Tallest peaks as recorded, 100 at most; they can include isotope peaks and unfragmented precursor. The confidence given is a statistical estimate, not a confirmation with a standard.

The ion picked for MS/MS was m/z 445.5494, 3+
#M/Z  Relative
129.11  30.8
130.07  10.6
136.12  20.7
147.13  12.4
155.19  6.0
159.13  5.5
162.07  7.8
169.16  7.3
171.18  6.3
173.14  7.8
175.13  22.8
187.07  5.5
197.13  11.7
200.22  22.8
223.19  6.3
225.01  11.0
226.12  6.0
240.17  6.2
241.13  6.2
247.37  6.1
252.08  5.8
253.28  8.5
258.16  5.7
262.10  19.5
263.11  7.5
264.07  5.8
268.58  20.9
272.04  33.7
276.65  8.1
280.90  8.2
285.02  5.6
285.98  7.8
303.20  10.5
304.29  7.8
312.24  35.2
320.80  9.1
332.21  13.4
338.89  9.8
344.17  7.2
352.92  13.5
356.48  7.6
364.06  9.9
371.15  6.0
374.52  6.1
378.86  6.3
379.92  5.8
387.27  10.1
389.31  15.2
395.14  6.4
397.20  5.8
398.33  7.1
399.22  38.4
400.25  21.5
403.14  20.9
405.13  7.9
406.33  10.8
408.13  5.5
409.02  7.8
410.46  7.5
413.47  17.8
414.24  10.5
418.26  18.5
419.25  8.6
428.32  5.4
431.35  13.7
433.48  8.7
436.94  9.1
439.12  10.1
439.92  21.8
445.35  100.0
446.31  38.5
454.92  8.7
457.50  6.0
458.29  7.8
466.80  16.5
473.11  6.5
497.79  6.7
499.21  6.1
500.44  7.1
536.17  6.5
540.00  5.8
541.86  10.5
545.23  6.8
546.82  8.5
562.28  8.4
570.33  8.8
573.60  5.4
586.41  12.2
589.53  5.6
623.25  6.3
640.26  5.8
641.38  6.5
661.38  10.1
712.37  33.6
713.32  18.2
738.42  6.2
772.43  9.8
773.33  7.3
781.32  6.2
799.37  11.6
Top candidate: (+26)-YGRPPDSHHSR (0.80)
Fragment matches:
m/z 175.13: y1 +R
m/z 262.10: y2 +S
m/z 399.22: y3 +H
m/z 200.22: y3^2
m/z 536.17: y4 +H
m/z 623.25: y5 +S
m/z 312.24: y5^2
m/z 738.42: y6 +D
m/z 418.26: y7^2 +P
m/z 466.80: y8^2 +P
m/z 403.14: b3 +(+26)-YGR
m/z 712.37: b6 +PPD
m/z 799.37: b7 +S
m/z 162.07: a1
m/z 439.92: precursor-18^3
m/z 136.12: imm(Y)
m/z 713.32: b6 isotope

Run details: The study covers Homo sapiens and Mus musculus. The study asks whether disrupting selenocysteine metabolism upstream of GPX4 drives oxidative cell death, measuring protein S-cysteinylation. PSTK-knockout human HT-1080 cells and Txnrd1-knockout mouse Pfa1 cells were treated with or without buthionine sulfoximine to deplete glutathione, in the presence of liproxstatin-1, and cysteinylated, NEM-capped and unmodified cysteines were quantified in the same run. In situ TCA precipitation, lysis with NEM thiol blocking, acetone re-precipitation, in-gel trypsin digestion; C18 nanoLC 130-min gradient, Orbitrap Fusion Lumos with FAIMS (-40/-55/-70 V), DDA with HCD and ion-trap MS2. Cleavage enzyme: trypsin. Spectra were acquired by HCD fragmentation; the instrument was Orbitrap Fusion Lumos. The fragment scans are low resolution (about ±0.5 m/z).